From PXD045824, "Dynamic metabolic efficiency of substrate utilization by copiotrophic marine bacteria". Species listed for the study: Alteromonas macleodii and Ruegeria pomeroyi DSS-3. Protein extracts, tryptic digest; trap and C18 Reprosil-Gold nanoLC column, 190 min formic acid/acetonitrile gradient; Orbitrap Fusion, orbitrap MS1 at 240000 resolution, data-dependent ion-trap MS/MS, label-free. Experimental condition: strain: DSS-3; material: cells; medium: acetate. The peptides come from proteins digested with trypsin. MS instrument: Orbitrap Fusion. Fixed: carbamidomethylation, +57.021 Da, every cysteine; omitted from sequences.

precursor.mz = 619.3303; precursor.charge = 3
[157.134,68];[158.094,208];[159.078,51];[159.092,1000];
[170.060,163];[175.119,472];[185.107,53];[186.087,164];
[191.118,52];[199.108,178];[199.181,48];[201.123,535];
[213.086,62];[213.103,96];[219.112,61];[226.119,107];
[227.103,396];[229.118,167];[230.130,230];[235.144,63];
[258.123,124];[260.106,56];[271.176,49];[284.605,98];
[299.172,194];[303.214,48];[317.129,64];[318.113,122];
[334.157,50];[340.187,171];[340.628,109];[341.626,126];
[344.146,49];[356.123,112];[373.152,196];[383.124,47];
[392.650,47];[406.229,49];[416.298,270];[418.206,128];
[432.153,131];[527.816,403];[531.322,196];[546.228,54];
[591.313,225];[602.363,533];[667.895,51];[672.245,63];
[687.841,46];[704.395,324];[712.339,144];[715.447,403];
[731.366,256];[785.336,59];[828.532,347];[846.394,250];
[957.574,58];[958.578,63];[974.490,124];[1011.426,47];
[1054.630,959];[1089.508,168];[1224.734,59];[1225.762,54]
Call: WADMQGLPELLADIKR (confidence 0.99)
Chemical formula: C83H134N22O24S
Precursor mass error: +1.5 ppm
Matched intensity: 70%
Cleavages seen: 12 of 15
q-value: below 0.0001
Protein match: Enoyl-CoA hydratase/isomerase/3-hydroxyacyl-CoA dehydrogenase (SPO0772, Q5LVD0)
Residues whose order the peaks leave open: W1-A2, M4-Q5, G6-L7
What each peak is:
| m/z | ion |
|---|---|
| 158.094 | y1-NH3 |
| 159.092 | imm W |
| 175.119 | y1 |
| 186.087 | internal QG |
| 199.108 | internal PE-CO |
| 201.123 | internal DI-CO |
| 227.103 | internal PE |
| 229.118 | internal DI |
| 230.130 | a2 |
| 258.123 | b2 |
| 260.106 | internal MQ |
| 299.172 | internal QGL |
| 303.214 | y2 |
| 317.129 | internal MQG |
| 318.113 | internal ADM |
| 340.187 | internal LPE |
| 373.152 | b3 |
| 416.298 | y3 |
| 432.153 | internal DMQG |
| 527.816 | y9²⁺ |
| 531.322 | y4 |
| 602.363 | y5 |
| 667.895 | y12-H2O²⁺ |
| 672.245 | b6-NH3 |
| 715.447 | y6 |
| 785.336 | b7-NH3 |
| 828.532 | y7 |
| 957.574 | y8 |
| 958.578 | y8 13C |
| 1011.426 | b9-NH3 |
| 1054.630 | y9 |
| 1224.734 | y11 |